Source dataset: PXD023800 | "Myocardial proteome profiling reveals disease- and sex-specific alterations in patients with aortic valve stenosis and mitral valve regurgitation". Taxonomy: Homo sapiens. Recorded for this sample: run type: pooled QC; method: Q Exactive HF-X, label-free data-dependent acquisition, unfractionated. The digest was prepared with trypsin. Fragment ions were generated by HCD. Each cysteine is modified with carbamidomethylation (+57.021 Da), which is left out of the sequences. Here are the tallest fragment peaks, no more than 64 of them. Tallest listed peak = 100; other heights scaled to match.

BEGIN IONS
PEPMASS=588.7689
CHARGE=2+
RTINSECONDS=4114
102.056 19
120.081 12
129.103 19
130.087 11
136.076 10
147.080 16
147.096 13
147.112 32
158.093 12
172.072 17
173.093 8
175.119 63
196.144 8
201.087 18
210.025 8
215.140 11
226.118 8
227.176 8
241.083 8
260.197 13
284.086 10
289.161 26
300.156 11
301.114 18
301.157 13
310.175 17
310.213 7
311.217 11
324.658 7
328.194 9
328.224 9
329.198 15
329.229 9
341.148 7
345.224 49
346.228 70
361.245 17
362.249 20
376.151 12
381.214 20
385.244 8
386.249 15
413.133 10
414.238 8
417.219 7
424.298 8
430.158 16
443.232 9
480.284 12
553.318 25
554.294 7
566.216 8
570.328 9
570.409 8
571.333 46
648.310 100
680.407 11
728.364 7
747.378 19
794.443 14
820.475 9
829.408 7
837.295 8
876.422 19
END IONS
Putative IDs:
1. NGEEVPFDNR	high
Chemical formula: C49H73N15O19
Mass error: +2.2 ppm
Matched intensity: 33%
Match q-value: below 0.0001
Protein: Titin (TTN, Q8WZ42)
Taxon: Homo sapiens
Precursor neutral mass: 1175.523 Da
Order taken from the database: N1-G2, P6-D8
Peak labels:
648.310 → y5
175.119 → y1
289.161 → y2
876.422 → y7
102.056 → imm. E
747.378 → y6
301.114 → b3
172.072 → b2
430.158 → b4
158.093 → y1-NH3
120.081 → imm. F
284.086 → b3-NH3
413.133 → b4-NH3
324.658 → y5(2+)